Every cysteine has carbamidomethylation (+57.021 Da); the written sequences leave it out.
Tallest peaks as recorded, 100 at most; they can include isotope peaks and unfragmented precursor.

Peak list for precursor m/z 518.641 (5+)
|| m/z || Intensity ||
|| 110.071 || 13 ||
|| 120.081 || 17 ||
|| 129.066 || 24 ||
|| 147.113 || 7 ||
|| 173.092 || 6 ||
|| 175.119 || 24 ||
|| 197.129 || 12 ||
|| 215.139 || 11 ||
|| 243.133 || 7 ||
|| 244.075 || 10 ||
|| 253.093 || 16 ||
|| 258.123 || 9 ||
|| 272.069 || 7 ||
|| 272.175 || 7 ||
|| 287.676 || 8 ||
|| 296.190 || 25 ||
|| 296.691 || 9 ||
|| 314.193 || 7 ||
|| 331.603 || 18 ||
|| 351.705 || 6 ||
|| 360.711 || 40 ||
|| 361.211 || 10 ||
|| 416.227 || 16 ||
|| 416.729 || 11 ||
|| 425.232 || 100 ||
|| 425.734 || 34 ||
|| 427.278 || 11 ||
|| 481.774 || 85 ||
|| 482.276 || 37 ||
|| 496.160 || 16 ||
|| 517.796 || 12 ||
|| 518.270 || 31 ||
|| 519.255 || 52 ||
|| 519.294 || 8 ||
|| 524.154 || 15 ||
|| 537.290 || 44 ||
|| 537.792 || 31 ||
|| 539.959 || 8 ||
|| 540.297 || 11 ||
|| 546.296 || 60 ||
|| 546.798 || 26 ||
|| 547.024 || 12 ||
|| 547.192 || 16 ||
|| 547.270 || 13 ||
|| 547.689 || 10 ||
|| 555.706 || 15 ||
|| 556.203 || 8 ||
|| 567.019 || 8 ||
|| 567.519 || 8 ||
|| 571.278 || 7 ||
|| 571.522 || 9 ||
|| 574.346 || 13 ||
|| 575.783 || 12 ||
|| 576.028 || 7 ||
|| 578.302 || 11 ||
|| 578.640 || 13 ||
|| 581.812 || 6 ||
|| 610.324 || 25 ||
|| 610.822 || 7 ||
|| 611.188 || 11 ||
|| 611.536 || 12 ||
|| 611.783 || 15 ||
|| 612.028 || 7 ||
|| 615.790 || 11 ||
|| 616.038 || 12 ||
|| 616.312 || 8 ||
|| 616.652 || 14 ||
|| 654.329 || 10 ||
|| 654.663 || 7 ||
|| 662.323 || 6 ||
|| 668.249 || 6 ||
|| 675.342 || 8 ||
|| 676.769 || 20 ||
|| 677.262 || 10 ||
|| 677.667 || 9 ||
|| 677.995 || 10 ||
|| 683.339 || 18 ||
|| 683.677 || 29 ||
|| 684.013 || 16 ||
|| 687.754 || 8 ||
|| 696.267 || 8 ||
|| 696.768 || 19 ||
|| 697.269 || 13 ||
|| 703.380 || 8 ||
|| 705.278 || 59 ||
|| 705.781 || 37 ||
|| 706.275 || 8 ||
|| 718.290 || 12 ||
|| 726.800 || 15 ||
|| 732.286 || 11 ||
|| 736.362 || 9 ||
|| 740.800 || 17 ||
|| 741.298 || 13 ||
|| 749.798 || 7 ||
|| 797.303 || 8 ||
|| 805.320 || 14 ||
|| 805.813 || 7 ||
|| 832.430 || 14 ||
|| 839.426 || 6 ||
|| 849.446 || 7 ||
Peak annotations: 110.07 -> imm. H; 120.08 -> imm. F; 129.07 -> GA internal; 175.12 -> y1+; 215.14 -> LE-CO internal; 243.13 -> LE internal; 253.09 -> DH internal; 272.07 -> b2-H2O+; 287.68 -> y4-NH3++; 296.19 -> y4++; 296.69 -> y4++ iso1; 314.19 -> y2-NH3+; 351.71 -> y5-H2O++; 360.71 -> y5++; 361.21 -> y5++ iso1; 416.23 -> y6-H2O++; 416.73 -> y6-H2O++ iso1; 425.23 -> y6++; 425.73 -> y6++ iso1; 427.28 -> y3-NH3+; 481.77 -> y7++; 482.28 -> y7++ iso1; 524.15 -> b4-H2O+; 537.29 -> y8-H2O++; 537.79 -> y8-H2O++ iso1; 539.96 -> y13+++; 540.30 -> y13+++ iso1; 546.30 -> y8++; 546.80 -> y8++ iso1; 555.71 -> b9-H2O++; 556.20 -> b9-H2O++ iso1; 574.35 -> y4-NH3+; 578.30 -> y14+++; 578.64 -> y14+++ iso1; 581.81 -> y9++; 610.32 -> y10++; 610.82 -> y10++ iso1; 611.19 -> b5-H2O+; 616.31 -> y15+++; 616.65 -> y15+++ iso1; 654.33 -> y16+++; 654.66 -> y16+++ iso1; 676.77 -> b11-H2O++; 677.26 -> b11-NH3++; 683.34 -> y17+++; 683.68 -> y17+++ iso1; 684.01 -> y17+++ iso2; 703.38 -> y5-NH3+; 705.28 -> b12-H2O++; 705.78 -> b12-H2O++ iso1; 740.80 -> b13-H2O++; 741.30 -> b13-H2O++ iso1; 749.80 -> b13++; 805.32 -> b14-H2O++; 832.43 -> y6-NH3+; 849.45 -> y6+
Sequence: ECDHSNNDRLEGAEIEEFLRR (0.99)
Matched intensity: 69%
Neutral mass: 2588.169 Da

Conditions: Sampled organism(s): Homo sapiens. Sample details: clinical group: histologically normal; time: adult; material: spinal cord; extract: basic reversed-phase peptide fractionation; method: basic reversed-phase fractionation, LTQ Orbitrap Elite; fraction: 03. The protease here was trypsin. The data were collected using HCD fragmentation.